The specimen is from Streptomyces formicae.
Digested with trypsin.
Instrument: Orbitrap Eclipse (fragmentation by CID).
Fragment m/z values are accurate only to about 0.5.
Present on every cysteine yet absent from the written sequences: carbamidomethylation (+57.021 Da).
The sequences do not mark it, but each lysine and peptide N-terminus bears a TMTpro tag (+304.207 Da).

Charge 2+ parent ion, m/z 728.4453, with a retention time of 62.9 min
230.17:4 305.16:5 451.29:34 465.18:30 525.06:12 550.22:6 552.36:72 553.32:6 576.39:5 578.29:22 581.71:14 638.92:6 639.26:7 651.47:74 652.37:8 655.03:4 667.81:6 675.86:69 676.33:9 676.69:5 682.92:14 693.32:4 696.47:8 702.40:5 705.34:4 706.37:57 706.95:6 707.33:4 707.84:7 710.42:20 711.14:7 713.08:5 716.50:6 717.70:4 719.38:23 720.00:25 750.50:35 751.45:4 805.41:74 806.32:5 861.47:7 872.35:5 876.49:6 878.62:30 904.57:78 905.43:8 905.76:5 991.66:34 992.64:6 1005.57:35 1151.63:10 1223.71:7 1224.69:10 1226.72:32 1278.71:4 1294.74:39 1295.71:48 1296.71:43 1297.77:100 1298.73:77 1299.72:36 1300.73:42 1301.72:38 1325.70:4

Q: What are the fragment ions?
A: 451.29 y1; 552.36 y2; 651.47 y3; 750.50 y4; 878.62 y5; 991.66 y6; 465.18 b1; 578.29 b2; 706.37 b3; 805.41 b4; 904.57 b5; 1005.57 b6; 861.47 y5-NH3; 550.22 a2; 876.49 a5; 719.38 prec-H2O^2; 553.32 y2 isotope; 652.37 y3 isotope; 751.45 y4 isotope; 806.32 b4 isotope; 905.43 b5 isotope; 992.64 y6 isotope

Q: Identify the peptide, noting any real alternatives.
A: CLQVVTK [near certain]

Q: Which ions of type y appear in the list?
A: y1, y2, y3, y4, y5 and y6.

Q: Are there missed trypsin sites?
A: Zero.